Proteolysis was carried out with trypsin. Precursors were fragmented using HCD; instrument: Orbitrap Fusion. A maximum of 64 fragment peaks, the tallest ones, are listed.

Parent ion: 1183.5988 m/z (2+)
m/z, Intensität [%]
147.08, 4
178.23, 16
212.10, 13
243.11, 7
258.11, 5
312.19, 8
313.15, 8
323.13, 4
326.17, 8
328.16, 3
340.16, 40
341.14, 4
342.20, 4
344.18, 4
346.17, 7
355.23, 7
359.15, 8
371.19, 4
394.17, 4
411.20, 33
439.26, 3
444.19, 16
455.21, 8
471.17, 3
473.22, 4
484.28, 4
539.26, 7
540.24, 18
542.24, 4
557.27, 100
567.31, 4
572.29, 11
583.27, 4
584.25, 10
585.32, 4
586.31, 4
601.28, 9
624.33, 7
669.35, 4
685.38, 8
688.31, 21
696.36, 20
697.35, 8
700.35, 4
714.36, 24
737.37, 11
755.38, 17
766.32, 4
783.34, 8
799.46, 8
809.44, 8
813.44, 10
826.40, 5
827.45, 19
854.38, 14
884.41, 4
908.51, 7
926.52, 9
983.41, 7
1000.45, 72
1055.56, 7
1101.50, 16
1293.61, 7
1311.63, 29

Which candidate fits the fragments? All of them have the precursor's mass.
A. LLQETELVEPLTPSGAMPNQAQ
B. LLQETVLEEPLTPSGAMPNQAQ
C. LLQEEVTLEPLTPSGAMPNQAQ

Answer: A

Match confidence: 0.99
Interpreted peaks: y1 at 147.08, y3 at 346.17, y5 at 557.27, y6 at 688.31, y10 at 1000.45, y11 at 1101.50, y13 at 1311.63, b3 at 355.23, b4 at 484.28, b5 at 585.32, b6 at 714.36, b7 at 827.45, b8 at 926.52, b9 at 1055.56, y3-H2O at 328.16, y5-NH3 at 540.24, y10-NH3 at 983.41, y13-H2O at 1293.61, b5-H2O at 567.31, b6-H2O at 696.36, b6-NH3 at 697.35, b7-H2O at 809.44, b8-H2O at 908.51, a7 at 799.46, int(PN) at 212.10, int(NQ) at 243.11, int(QE) at 258.11, int(PLT) at 312.19, int(PSGA) at 313.15, int(VEP) at 326.17, int(PNQ) at 340.16, int(QET-H2O) at 341.14, int(ELV) at 342.20, int(TEL) at 344.18, int(QET) at 359.15, int(LQE) at 371.19, int(PNQA) at 411.20, int(LVEP) at 439.26, int(PSGAM) at 444.19, int(ETEL) at 473.22